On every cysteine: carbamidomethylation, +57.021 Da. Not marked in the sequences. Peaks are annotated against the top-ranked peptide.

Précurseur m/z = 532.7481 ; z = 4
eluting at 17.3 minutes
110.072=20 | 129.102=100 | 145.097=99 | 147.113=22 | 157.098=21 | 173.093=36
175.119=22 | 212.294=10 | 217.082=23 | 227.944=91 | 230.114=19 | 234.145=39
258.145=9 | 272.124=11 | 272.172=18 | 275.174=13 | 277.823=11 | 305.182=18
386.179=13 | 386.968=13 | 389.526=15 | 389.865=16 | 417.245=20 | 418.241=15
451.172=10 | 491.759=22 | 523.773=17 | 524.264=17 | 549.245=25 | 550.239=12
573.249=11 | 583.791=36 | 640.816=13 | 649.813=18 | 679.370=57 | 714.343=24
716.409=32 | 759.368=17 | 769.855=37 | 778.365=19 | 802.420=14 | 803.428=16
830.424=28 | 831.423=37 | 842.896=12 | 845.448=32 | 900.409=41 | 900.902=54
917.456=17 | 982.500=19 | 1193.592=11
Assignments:
- 110.072: immonium H
- 145.097: a2
- 173.093: b2
- 175.119: y1
- 230.114: b3
- 272.124: internal GVD
- 491.759: y8²⁺
- 573.249: b6
- 583.791: y9-H2O²⁺
- 640.816: y10-H2O²⁺
- 649.813: y10²⁺
- 714.343: y11²⁺
- 716.409: y6
- 769.855: y12-NH3²⁺
- 778.365: y12²⁺
- 842.896: y13²⁺
- 845.448: y7
- 900.409: y14²⁺
- 982.500: y8
Interpretation: TAGVDEQENW[+15.9949]HEGKENIR (leaning, 75%); none of these (doubtful, 25%)
Observed mass: 2126.963 Da

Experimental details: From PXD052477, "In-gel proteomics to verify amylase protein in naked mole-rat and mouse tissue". Species listed for the study: Mus musculus and Heterocephalus glaber. Recorded for this sample: extract: in-gel tryptic digest. Peptides were produced with trypsin as the protease. Fragmentation: HCD; instrument: Orbitrap Exploris 480.